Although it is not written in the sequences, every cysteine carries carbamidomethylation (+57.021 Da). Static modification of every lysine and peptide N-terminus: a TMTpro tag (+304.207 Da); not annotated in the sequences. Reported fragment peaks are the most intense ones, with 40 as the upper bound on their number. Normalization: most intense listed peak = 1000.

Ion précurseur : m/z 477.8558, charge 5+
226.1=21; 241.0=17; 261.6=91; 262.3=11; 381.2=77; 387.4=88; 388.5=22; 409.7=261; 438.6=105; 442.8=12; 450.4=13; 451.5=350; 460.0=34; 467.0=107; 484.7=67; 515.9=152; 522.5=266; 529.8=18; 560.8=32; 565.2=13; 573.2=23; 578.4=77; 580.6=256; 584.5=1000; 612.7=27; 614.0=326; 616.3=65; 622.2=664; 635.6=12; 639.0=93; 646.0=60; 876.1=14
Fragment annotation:
| m/z | ion |
|---|---|
| 226.1 | y1++ |
| 522.5 | y2 |
| 261.6 | y2++ |
| 614.0 | y9++ |
| 409.7 | y9+++ |
| 515.9 | b6++ |
| 580.6 | b7++ |
| 560.8 | b12+++ |
| 584.5 | b13+++ |
| 622.2 | b14+++ |
| 646.0 | b15+++ |
| 451.5 | y1 or b5++ |
Candidate sequences:
  IHEGCEEPATHNALAK, 98%
Chemical formula: C90[13C]14H167N25[15N]4O32S; Precursor mass error: +0.9 ppm; Bonds covered: 6 of 15; Observed mass: 2384.243 Da

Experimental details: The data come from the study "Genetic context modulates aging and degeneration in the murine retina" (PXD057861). Source species: Mus musculus. Experimental condition: material: retina; mixed conditions: nine mouse strains at 4, 12 and 18 months, both sexes, plus pooled carrier channel. The peptides come from proteins digested with trypsin. Measured on Orbitrap Eclipse (CID). MS2 resolution: low (0.5 m/z tolerance).